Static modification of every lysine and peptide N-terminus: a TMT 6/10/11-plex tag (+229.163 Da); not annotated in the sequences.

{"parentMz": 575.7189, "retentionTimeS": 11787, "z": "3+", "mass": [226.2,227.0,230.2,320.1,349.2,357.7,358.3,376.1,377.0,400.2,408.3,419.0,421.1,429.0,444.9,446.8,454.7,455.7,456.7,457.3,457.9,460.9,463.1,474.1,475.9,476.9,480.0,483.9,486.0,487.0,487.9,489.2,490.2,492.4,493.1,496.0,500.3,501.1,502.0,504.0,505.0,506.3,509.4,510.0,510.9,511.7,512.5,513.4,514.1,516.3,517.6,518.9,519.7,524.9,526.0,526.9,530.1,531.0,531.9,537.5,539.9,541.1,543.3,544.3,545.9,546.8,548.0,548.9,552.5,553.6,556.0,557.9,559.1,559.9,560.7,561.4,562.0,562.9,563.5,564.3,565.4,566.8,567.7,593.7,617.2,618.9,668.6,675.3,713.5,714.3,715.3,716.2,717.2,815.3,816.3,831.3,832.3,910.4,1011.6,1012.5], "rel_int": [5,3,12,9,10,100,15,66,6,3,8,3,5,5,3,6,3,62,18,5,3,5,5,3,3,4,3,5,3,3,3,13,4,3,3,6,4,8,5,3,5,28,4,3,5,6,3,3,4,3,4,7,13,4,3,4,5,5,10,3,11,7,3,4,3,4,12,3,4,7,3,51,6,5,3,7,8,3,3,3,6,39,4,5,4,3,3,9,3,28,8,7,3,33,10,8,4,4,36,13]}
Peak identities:
y_1: 376.1
y_2: 489.2
y_3: 617.2
y_4: 714.3
y_4++: 357.7
y_6: 910.4
y_6++: 455.7
b_5: 815.3
b_7: 1011.6
b_7++: 506.3
b_10++: 675.3
y_1 13C: 377.0
y_2 13C: 490.2
y_4 13C: 715.3
b_5 13C: 816.3
b_7 13C: 1012.5
Potential peptides:
1) IIIFVPVPQLK, 99%
Modified residues: only the fixed ones
Error: -1.2 ppm
Intensity explained: 45%
Bond coverage: 5 of 10
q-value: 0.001
Protein: Small ribosomal subunit protein eS7 (RPS7, P62081)
Protein's organism: Homo sapiens
Observed mass: 1724.135 Da
Order taken from the database: I1-V5, P6-V7

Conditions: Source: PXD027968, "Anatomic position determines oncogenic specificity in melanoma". Sample source (organism): Homo sapiens. Experimental condition: strain: WM3918; material: melanoma cells; genotype: CRKL overexpression; extract: anti-V5 immunoprecipitation; multiplexed groups: V5-tagged CRKL bait (6 replicates) and untagged CRKL control (5 replicates). Enzyme: trypsin. Acquired on Orbitrap Fusion Lumos with CID. Fragment masses are of low resolution, good to about 0.5 m/z.